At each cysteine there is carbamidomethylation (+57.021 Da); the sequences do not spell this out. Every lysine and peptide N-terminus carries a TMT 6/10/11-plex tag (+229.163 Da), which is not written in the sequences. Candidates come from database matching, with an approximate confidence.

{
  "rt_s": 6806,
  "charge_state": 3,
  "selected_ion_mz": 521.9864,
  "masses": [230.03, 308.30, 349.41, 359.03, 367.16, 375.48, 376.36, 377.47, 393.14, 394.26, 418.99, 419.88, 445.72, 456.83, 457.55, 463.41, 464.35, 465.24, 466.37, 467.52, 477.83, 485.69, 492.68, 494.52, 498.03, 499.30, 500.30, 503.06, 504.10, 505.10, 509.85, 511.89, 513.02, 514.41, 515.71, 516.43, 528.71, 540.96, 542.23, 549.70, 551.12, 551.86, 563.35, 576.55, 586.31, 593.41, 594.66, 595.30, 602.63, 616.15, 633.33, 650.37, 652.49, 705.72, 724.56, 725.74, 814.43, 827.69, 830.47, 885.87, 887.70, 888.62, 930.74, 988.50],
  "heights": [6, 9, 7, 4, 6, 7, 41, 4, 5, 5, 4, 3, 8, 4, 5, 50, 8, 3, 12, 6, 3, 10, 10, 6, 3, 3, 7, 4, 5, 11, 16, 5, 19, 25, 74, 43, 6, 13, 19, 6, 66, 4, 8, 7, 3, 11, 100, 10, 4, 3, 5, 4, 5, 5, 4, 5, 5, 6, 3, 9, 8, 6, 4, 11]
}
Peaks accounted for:
y1 376.36
y2 463.41
y3 576.55
y4 633.33
b1 393.14
b3 563.35
b7^2+ 466.37
b8 988.50
b9^2+ 551.12
b10^2+ 594.66
p-18^3+ 516.43
y1 13C 377.47
y2 13C 464.35
Proposed peptide: YGLPGLTGISK - very strong, 99%
Mods: only the fixed ones
Calculated mass: 1562.9438 Da
Precursor error: -4.1 ppm
Intensity explained: 46%
Bond coverage: 6 of 10
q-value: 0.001
Source protein: Tripartite motif containing 35-30 (cimap1b, A0A671YE86)
Protein's organism: Sparus aurata
Order taken from the database: G2-L3, P4-T7

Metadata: The origin of the sample is Sparus aurata. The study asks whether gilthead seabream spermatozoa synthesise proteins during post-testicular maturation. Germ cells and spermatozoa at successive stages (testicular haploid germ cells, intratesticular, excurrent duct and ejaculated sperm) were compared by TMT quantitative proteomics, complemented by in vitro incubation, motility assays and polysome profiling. For digestion, trypsin was used. These are CID spectra. Low-resolution MS/MS; allow 0.5 m/z on fragment masses.